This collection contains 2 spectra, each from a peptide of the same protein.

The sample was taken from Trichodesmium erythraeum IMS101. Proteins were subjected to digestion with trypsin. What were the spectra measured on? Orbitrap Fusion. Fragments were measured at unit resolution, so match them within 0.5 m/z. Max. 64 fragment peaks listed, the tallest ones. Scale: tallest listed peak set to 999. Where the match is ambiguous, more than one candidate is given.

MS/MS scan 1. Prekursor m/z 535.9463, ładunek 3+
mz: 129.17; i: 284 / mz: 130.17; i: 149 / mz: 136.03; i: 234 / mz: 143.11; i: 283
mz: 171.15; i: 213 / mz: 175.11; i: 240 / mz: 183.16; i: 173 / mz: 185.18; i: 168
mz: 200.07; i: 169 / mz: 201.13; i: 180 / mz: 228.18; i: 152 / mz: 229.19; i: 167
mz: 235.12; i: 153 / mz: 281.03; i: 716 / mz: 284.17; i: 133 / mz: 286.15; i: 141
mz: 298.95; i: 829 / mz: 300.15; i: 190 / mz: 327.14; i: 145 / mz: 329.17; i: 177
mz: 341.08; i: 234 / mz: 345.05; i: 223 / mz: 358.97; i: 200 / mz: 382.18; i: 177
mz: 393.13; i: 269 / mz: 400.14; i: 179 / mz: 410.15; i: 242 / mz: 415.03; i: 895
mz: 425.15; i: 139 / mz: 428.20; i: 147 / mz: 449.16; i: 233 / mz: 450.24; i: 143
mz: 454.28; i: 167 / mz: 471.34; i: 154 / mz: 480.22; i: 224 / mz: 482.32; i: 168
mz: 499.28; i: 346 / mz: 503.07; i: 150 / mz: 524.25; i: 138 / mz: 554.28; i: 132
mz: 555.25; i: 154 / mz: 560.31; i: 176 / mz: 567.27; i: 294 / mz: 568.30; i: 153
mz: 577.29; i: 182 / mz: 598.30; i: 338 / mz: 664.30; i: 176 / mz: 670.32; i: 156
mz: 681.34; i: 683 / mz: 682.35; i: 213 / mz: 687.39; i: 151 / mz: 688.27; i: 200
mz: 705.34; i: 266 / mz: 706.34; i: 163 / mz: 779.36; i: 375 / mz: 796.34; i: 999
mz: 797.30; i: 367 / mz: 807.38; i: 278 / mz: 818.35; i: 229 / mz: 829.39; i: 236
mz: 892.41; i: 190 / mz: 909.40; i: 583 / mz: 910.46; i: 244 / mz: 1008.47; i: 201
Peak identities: y1 +R = 175.11, y3 +AF = 393.13, y4 +S = 480.22, y5 +S = 567.27, y5++ = 284.17, y6 +N = 681.34, y7 +D = 796.34, y8 +I = 909.40, y9 +V = 1008.47, y10++ +V = 554.28, b2 +AV = 171.15, b5 +EAG = 428.20, b6 +A = 499.28, b7 +V = 598.30, y6-NH3 = 664.30, y7-NH3 = 779.36, y8-NH3 = 892.41, b5-H2O = 410.15, b10-H2O++ = 454.28, a2 = 143.11, y6 isotope = 682.35, y7 isotope = 797.30, y8 isotope = 910.46
What it could be:
1) AVEAGAVVIDNSSAFR [99%]

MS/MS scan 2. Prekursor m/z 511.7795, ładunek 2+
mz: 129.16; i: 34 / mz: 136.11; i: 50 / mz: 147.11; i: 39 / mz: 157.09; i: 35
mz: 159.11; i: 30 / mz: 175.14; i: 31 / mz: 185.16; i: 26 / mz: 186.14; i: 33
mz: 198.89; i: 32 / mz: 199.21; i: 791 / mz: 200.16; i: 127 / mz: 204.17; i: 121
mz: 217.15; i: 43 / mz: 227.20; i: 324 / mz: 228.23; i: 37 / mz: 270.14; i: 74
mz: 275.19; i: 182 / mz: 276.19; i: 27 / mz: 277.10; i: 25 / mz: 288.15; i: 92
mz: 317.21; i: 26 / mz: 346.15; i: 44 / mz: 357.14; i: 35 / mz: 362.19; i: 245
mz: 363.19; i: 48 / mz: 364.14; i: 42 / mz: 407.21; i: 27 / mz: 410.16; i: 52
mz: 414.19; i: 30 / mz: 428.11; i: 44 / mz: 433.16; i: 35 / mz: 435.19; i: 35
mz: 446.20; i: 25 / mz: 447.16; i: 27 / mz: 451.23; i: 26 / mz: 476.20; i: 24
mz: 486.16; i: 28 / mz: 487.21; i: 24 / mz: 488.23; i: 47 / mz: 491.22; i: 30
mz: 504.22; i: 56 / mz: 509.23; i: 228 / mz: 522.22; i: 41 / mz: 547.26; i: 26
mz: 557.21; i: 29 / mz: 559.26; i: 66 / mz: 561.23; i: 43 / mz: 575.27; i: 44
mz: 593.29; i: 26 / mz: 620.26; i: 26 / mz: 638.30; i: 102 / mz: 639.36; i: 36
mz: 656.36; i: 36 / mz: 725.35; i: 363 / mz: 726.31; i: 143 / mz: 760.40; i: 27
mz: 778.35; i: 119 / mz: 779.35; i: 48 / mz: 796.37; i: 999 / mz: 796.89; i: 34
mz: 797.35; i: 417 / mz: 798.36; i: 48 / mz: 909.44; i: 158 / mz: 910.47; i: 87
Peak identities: y1 +K = 147.11, y2 +G = 204.17, y3 +A = 275.19, y4 +S = 362.19, y5 +F = 509.23, y6 +E = 638.30, y7 +S = 725.35, y8 +A = 796.37, y9 +L = 909.44, b2 +LL = 227.20, y2-H2O = 186.14, y5-H2O = 491.22, y6-H2O = 620.26, y8-H2O = 778.35, a2 = 199.21, a3 = 270.14, y6 isotope = 639.36, y7 isotope = 726.31, y9 isotope = 910.47
What it could be:
1) LLASEFSAGK [99%]

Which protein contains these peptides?
Aspartate-semialdehyde dehydrogenase (asd, Q118P3).

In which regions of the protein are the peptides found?
LLASEFSAGK (36-45), AVEAGAVVIDNSSAFR (86-101).

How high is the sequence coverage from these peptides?
Coverage = 26/345 residues = 8%.